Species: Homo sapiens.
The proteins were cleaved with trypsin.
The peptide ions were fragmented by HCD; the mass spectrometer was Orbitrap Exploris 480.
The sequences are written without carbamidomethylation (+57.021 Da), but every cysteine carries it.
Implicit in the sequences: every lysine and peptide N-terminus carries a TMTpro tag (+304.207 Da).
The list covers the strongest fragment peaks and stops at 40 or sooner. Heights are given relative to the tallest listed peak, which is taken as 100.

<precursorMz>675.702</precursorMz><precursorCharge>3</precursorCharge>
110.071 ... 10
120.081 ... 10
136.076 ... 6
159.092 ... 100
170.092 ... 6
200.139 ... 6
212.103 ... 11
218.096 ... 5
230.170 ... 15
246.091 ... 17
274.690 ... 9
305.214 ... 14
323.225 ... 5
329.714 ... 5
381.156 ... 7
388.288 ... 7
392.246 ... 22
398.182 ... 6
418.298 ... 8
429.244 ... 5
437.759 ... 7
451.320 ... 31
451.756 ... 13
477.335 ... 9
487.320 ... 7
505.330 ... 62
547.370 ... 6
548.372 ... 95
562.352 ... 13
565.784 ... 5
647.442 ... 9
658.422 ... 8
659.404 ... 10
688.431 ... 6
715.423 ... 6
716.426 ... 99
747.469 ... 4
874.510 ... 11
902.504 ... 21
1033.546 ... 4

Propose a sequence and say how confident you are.
1) SLPNWMNMAQPK (confidence 99%)

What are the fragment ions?
159.092 [Imm-W], 212.103 [PN internal], 218.096 [MN-28 internal], 246.091 [MN internal], 274.690 [y2(2+)], 305.214 [cleaved tag], 392.246 [b1], 398.182 [PNW internal], 451.320 [y1], 477.335 [a2], 487.320 [b2-18], 505.330 [b2], 548.372 [y2], 658.422 [y3-18], 659.404 [y3-17], 688.431 [a4], 716.426 [b4], 747.469 [y4], 874.510 [a5], 902.504 [b5], 1033.546 [b6]

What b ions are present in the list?
b1, b2, b4, b5 and b6.